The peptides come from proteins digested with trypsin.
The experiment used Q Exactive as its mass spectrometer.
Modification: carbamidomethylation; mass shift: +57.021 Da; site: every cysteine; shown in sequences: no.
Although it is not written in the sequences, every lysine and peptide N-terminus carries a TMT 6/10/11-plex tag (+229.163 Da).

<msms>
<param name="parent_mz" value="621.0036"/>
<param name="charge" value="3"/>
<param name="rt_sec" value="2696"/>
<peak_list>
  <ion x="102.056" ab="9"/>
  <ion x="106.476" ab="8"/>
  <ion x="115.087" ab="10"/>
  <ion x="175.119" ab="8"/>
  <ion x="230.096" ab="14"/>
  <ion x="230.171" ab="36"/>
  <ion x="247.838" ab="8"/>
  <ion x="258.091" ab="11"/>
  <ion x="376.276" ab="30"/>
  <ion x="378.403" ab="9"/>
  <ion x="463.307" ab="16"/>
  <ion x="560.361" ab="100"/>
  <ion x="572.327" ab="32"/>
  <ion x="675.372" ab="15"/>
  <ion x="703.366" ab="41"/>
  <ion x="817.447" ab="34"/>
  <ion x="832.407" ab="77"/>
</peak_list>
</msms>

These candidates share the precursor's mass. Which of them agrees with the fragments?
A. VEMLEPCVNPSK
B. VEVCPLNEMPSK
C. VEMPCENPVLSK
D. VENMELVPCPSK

Answer: D, VENMELVPCPSK. Compare the matched b and y ions: 3 for A, 3 for B, 2 for C and 7 for D.

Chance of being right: 99%
Peak identities: y1 = 376.276, y2 = 463.307, y3 = 560.361, y5 = 817.447, b3 = 572.327, b4 = 703.366, b5 = 832.407, a4 = 675.372, int PC-CO = 230.096, int PC = 258.091, imm(E) = 102.056, tag ion = 230.171